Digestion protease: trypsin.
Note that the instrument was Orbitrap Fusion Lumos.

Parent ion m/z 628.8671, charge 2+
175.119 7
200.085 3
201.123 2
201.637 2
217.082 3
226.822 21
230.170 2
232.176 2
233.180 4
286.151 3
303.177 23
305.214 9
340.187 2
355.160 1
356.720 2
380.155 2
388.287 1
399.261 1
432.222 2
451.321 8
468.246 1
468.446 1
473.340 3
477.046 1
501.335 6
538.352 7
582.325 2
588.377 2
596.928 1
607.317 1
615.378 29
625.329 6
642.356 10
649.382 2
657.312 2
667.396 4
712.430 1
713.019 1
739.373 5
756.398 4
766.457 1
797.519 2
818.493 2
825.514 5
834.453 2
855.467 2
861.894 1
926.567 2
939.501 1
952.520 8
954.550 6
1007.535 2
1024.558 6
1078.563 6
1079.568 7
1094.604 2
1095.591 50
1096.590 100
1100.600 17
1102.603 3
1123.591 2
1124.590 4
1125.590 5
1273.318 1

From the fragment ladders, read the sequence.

The precursor ion at m/z 628.8671 carries charge 2+, so its neutral mass is 1255.720 Da.

Stepping through the y ions from the C-terminus, beginning from water plus a proton (19.018):
y1 175.119: +156.101 = R
y2 303.177: +128.058 = Q
y3 432.222: +129.045 = E
y5 642.356: +210.134 = a gap that fits L/I + P (order open)
y6 756.398: +114.042 = N
y7 855.467: +99.069 = V
The whole peptide (MH+) lies 401.26 above the last y ion, matching P with the terminal +304.21

For the b series, read from the N-terminus and start from a proton (1.007):
b2 501.335: +500.328 = a gap that fits P + V, after taking off the terminal +304.21 (order open)
b3 615.378: +114.043 = N
b4 712.430: +97.052 = P
b5 825.514: +113.084 = L/I
b6 954.550: +129.036 = E
End of the b ladder to MH+ - H2O: 284.17 = a gap that fits Q + R (order open)

Matched to [TMTpro]-PVNPLEQR, 1255.721 Da calc. The ladders do not distinguish L from I.

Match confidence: confident, 99%
Labelled peaks: y1 = 175.119, y2 = 303.177, y3 = 432.222, y5 = 642.356, y6 = 756.398, y7 = 855.467, b2 = 501.335, b3 = 615.378, b4 = 712.430, b5 = 825.514, b6 = 954.550, y2-NH3 = 286.151, y5-NH3 = 625.329, y6-NH3 = 739.373, a2 = 473.340, a5 = 797.519, a6 = 926.567, internal PLE = 340.187, internal PLEQ = 468.246, tag ion = 305.214